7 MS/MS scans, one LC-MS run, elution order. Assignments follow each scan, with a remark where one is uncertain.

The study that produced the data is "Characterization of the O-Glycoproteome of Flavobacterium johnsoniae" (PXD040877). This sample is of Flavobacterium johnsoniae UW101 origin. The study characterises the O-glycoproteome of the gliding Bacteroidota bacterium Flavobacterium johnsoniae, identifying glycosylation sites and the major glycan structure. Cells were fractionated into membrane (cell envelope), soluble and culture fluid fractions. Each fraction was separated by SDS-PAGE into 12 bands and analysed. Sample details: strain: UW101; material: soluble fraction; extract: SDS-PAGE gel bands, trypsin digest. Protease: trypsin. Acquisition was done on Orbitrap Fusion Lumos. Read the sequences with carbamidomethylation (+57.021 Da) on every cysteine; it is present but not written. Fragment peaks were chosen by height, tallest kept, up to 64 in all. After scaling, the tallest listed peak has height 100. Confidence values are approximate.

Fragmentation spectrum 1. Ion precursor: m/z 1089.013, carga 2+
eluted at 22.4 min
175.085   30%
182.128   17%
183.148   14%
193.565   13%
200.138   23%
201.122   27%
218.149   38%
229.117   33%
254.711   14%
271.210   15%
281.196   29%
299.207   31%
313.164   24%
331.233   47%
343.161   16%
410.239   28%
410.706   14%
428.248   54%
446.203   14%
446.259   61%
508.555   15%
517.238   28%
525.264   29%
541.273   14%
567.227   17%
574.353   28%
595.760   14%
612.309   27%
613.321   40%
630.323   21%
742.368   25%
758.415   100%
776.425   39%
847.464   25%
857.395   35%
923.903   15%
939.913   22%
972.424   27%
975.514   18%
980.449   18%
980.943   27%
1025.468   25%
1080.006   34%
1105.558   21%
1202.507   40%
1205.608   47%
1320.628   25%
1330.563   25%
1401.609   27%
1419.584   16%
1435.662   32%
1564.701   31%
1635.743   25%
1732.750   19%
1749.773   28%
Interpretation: unidentified

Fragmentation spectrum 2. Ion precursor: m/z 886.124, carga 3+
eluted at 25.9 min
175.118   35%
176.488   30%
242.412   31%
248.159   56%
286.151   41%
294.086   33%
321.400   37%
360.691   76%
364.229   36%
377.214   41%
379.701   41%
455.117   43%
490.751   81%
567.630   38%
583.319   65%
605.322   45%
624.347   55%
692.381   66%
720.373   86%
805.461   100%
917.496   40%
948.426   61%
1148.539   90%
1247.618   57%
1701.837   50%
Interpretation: no reliable match

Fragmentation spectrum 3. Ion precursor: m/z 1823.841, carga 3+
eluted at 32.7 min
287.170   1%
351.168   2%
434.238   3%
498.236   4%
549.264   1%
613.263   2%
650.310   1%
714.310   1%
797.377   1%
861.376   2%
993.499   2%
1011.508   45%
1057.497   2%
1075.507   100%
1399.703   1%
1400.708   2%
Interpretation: no reliable match

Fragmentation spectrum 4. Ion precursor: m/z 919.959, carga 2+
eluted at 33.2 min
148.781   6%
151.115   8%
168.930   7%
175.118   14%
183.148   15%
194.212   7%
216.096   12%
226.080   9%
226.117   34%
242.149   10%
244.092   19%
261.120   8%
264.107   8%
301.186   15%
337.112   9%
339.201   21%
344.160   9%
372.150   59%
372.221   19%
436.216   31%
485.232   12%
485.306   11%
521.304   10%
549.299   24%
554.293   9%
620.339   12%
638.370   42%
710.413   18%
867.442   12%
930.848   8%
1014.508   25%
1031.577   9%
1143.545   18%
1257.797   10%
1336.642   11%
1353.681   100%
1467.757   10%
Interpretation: no confident match
Several fragments fit a peptide of similar m/z: NEQLPIEFNDAHAALR (2+), giving 175.118: y1; 244.092: b2; 372.150: b3; 485.232: b4; 638.370: y6; 867.442: y8; 1014.508: y9

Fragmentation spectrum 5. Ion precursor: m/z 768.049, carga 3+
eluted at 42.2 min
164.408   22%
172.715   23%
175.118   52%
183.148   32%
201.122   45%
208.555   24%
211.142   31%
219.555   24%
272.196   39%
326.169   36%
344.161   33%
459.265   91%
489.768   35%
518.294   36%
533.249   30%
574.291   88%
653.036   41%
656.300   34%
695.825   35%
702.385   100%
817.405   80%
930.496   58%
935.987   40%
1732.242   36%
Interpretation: no confident match

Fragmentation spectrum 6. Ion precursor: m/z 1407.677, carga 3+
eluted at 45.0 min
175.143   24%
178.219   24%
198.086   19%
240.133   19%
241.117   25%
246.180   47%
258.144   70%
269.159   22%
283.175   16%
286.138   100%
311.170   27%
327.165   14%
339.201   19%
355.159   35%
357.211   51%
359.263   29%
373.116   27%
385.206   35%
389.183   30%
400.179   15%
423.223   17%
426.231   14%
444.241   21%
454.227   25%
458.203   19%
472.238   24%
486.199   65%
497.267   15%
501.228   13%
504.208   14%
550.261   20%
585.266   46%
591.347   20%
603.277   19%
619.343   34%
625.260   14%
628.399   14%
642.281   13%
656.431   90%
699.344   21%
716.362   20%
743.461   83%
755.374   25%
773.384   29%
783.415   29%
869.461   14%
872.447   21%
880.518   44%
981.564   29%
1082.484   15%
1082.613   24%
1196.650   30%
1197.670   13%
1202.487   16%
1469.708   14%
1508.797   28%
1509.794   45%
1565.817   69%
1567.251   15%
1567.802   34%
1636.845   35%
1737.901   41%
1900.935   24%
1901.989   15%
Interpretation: no reliable match

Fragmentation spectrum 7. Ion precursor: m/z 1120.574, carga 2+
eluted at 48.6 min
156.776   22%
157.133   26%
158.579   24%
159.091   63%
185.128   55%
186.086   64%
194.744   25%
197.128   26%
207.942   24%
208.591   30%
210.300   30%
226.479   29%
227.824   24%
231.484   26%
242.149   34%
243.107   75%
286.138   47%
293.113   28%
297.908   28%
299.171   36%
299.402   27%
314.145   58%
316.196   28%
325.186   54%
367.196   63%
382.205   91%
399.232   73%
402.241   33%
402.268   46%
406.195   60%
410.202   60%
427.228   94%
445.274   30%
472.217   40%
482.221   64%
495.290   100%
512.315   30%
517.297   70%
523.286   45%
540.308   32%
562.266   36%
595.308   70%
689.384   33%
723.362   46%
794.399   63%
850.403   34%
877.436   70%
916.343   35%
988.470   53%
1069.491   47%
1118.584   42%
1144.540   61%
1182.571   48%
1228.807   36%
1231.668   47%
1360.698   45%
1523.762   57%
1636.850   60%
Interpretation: unidentified